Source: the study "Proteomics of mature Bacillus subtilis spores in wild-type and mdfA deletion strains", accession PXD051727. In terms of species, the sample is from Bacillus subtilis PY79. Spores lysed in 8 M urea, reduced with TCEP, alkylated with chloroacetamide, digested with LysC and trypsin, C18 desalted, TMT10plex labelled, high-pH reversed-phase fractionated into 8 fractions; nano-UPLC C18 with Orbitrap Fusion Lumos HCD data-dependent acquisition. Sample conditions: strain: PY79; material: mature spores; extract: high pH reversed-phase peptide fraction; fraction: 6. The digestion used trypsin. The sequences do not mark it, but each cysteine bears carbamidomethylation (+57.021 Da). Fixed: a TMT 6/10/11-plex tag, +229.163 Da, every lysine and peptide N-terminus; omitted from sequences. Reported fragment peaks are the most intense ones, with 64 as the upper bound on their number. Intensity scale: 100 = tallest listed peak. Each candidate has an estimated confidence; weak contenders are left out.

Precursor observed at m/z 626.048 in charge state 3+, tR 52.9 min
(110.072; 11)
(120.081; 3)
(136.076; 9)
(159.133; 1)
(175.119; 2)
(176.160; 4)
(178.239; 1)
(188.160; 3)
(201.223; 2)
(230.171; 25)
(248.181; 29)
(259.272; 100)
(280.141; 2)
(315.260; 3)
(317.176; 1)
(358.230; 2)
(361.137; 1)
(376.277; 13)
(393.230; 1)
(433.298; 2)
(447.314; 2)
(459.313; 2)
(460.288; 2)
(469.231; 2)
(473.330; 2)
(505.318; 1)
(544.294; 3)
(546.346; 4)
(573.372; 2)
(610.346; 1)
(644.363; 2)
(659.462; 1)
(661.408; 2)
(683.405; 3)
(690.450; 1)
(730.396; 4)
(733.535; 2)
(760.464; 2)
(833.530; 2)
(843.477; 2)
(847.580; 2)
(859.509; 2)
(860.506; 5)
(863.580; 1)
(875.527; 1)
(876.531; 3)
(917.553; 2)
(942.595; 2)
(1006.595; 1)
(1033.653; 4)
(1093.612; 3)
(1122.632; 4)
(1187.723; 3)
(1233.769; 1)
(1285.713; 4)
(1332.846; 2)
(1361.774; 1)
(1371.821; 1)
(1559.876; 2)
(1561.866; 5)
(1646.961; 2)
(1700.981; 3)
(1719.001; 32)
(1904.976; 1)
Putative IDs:
* QGEVSIWNKK (0.90)
Formula: C77[13C]12H145N18[15N]3O22; Theoretical neutral mass: 1875.1187 Da; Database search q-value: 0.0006; Protein match: Dihydrolipoyllysine-residue acetyltransferase component of acetoin cleaving system (acoC, O31550); Residues: 16-25; Taxon: Bacillus subtilis
Matched peaks:
230.171	cleaved tag
358.230	b(1)+
376.277	y(1)+
544.294	b(3)+
730.396	b(5)+
733.535	y(2)+
843.477	b(6)+
847.580	y(3)+
1033.653	y(4)+
1233.769	y(6)+
1332.846	y(7)+